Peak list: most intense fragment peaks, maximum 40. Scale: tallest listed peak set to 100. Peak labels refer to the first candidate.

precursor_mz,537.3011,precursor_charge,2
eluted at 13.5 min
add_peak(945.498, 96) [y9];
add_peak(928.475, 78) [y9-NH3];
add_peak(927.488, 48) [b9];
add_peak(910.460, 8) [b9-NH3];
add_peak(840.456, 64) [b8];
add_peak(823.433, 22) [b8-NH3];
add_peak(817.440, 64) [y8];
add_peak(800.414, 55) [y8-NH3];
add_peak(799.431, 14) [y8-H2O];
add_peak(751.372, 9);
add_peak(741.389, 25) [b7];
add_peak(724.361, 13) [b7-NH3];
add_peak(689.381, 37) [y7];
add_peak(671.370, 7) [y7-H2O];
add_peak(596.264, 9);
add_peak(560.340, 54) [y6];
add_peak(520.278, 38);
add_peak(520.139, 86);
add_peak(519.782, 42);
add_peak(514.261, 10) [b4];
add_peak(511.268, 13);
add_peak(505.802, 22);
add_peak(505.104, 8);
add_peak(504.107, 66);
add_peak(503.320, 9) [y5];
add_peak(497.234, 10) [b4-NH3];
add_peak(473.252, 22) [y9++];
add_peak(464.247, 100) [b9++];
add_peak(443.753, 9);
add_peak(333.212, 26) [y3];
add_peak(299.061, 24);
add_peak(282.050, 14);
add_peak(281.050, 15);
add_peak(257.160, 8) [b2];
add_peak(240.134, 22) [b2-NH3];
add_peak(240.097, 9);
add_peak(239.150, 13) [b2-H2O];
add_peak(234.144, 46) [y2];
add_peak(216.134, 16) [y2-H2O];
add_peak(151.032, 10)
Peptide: KQQEGGIVSK
Chance of being right: 99%
Mods: none; Chemical formula: C45H80N14O16; Calculated monoisotopic mass: 1072.5877 Da; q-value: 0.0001; Source protein: Heat shock protein beta-8 (HSPB8, Q9UJY1); Residues: 128-137; Protein's organism: Homo sapiens; Neutral mass: 1072.588 Da

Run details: The biological material was derived from Homo sapiens. Sample details: extract: HLA ligand immunoaffinity purification; method: Orbitrap Fusion Lumos DDA. No protease was used to prepare these peptides. Frag. method: CID.